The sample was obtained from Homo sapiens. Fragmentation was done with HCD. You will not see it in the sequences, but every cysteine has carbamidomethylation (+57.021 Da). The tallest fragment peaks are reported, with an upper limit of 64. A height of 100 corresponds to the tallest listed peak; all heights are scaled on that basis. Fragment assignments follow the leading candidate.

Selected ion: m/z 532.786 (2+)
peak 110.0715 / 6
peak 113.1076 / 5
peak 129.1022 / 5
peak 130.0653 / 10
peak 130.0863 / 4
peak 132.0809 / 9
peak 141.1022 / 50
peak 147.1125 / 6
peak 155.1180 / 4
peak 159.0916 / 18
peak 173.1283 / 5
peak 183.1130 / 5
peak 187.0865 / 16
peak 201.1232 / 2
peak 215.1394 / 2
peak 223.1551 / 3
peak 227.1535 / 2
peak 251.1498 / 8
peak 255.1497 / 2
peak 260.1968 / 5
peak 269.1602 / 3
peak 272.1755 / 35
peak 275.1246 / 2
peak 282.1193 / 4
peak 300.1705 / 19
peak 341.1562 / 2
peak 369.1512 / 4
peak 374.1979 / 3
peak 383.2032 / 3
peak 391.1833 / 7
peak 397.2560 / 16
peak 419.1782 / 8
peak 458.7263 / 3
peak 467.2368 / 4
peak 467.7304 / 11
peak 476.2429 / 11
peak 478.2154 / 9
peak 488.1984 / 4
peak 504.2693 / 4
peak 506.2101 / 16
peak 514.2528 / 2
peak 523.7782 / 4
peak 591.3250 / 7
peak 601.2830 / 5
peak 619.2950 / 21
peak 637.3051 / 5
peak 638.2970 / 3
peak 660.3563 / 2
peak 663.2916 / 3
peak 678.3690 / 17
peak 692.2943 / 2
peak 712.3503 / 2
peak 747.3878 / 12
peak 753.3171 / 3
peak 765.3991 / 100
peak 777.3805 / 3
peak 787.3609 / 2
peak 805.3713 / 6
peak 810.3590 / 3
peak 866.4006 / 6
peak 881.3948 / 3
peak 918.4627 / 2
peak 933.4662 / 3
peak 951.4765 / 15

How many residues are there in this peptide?
9 residues in total.

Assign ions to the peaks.
147.1125 y1+ +K, 260.1968 y2+ +L, 397.2560 y3+ +H, 678.3690 y6+ +SGH, 765.3991 y7+ +S, 383.2032 y7++, 951.4765 y8+ +W, 476.2429 y8++, 300.1705 b2+ +LW, 805.3713 b7+, 918.4627 b8+ +L, 129.1022 y1-H2O+, 130.0863 y1-NH3+, 660.3563 y6-H2O+, 747.3878 y7-H2O+, 374.1979 y7-H2O++, 933.4662 y8-H2O+, 467.2368 y8-H2O++, 467.7304 y8-NH3++, 787.3609 b7-H2O+, 272.1755 a2+, 777.3805 a7+, 523.7782 precursor-H2O++, 223.1551 int HL-CO, 251.1498 int HL, 275.1246 int HH, 282.1193 int SGH, 369.1512 int SSGH, 419.1782 int SGHH, 110.0715 Imm-H, 159.0916 Imm-W

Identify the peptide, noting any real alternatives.
LWSSGHHLK
Reliability: 99%

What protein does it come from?
WD repeat-containing protein 55 (WDR55, Q9H6Y2), residues 77 to 85.

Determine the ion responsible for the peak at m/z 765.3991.
The peak at m/z 765.3991 is the ion y7+, which here means the last 7 residues (SSGHHLK), charge 1+.

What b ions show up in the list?
b2, b7 and b8.